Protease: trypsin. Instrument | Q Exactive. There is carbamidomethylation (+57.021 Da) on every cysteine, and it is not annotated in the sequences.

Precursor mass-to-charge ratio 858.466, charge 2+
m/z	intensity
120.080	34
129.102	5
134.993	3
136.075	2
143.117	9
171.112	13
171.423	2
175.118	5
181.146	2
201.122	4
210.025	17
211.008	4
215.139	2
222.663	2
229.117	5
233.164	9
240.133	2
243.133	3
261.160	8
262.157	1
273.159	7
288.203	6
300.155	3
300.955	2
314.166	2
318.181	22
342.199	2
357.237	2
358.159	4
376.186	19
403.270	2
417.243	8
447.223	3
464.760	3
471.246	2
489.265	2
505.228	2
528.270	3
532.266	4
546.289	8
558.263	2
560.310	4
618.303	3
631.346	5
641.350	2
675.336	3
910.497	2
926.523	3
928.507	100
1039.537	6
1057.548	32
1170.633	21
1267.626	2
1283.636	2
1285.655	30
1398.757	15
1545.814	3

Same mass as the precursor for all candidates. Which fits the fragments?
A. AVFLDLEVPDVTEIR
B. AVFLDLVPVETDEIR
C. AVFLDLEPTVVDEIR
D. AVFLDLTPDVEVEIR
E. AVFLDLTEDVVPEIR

AVFLDLEPTVVDEIR, option C. The b and y ion matches total 13 for A, 12 for B, 15 for C, 11 for D and 11 for E.

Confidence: 99%
Peak labels: y8 = 928.507 | F immonium = 120.080 | y9 = 1057.548 | y11 = 1285.655 | b3 = 318.181 | y10 = 1170.633 | internal-FLD = 376.186 | y12 = 1398.757 | b2 = 171.112 | a2 = 143.117 | internal-FL-CO = 233.164 | b5 = 546.289 | y3 = 417.243 | internal-FL = 261.160 | y2 = 288.203 | y9-H2O = 1039.537 | y5 = 631.346 | internal-LD = 229.117 | y1 = 175.118 | internal-DLE = 358.159 | y4 = 532.266 | internal-TV = 201.122 | internal-LE = 243.133 | y8(2+) = 464.760 | y13 = 1545.814 | internal-LE-CO = 215.139 | internal-LDLE = 471.246 | y8-H2O = 910.497 | internal-LDL = 342.199